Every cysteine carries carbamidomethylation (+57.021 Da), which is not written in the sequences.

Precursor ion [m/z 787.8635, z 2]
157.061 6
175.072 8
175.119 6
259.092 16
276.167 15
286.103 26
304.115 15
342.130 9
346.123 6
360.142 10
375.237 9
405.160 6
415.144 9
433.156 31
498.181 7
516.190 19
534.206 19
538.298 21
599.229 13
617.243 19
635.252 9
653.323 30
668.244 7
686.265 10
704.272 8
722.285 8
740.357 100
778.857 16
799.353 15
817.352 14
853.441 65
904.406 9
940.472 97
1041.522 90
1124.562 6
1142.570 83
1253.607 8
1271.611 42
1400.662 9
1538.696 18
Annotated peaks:
mz,ion
740.357,y6
940.472,y8
1041.522,y9
1142.570,y10
853.441,y7
1271.611,y11
433.156,b4
653.323,y5
286.103,b3-18
538.298,y4
617.243,b6-18
534.206,b5
516.190,b5-18
259.092,internal EE
778.857,precursor-18^2
276.167,y2
304.115,b3
817.352,b8-18
360.142,internal EET
415.144,b4-18
375.237,y3
1400.662,y12
635.252,b6
342.130,internal EET-18
722.285,b7
175.072,b2
704.272,b7-18
1253.607,y11-18
175.119,y1
1124.562,y10-18
157.061,b2-18
346.123,internal SEE
405.160,a4
Best match: SSEETTSLSDYVTR
Certainty: very high, 99%
Modifications: none
Formula: C64H103N17O29
Monoisotopic mass: 1573.7108 Da
Bonds covered: 12 of 13
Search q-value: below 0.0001
Neutral mass: 1573.712 Da

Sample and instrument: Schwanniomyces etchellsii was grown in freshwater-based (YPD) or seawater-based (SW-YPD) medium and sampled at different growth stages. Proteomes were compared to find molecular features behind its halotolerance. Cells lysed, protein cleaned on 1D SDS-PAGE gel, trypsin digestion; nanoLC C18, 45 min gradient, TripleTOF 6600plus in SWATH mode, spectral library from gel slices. Proteolysis: trypsin. Which instrument? TripleTOF 6600+.